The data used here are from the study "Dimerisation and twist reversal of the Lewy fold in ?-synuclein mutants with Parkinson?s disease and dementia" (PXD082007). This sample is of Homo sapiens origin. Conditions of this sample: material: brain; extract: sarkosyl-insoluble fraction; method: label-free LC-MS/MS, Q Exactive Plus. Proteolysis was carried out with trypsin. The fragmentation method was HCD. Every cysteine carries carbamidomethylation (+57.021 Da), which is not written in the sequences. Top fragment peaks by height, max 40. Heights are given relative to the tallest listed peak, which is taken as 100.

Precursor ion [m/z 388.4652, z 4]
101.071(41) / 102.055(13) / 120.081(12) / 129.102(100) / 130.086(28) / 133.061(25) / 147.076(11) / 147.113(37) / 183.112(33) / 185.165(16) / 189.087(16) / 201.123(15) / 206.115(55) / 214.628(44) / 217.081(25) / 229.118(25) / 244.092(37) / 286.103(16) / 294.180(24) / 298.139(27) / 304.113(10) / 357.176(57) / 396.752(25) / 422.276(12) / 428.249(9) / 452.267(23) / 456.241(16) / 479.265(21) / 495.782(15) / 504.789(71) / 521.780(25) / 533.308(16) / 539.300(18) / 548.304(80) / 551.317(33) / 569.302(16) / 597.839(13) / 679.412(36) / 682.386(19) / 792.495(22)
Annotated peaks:
147.11  y1 +K
294.18  y2 +F
422.28  y3 +K
551.32  y4 +E
679.41  y5 +K
792.50  y6 +I
396.75  y6^2
504.79  y8^2 +SE
548.30  y9^2 +S
597.84  y10^2 +V
229.12  b2 +LD
357.18  b3 +Q
456.24  b4 +V
129.10  y1-H2O
130.09  y1-NH3
533.31  y4-H2O
452.27  y7-H2O^2
495.78  y8-H2O^2
539.30  y9-H2O^2
201.12  a2
428.25  a4
189.09  int. SE-CO
217.08  int. SE
244.09  int. DQ
286.10  int. SSE-H2O
304.11  int. SSE
101.07  Q immonium
102.06  E immonium
120.08  F immonium
Best candidate: LDQVSSEIKEKFK
Match confidence: very high
Other candidates: none close
Modifications: none | Chemical formula: C69H115N17O23 | Calculated mass: 1549.8352 Da | Matched intensity: 74% | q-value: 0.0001 | Organism: Homo sapiens | Order not fixed by the main ion series: L1-D2, S6-E7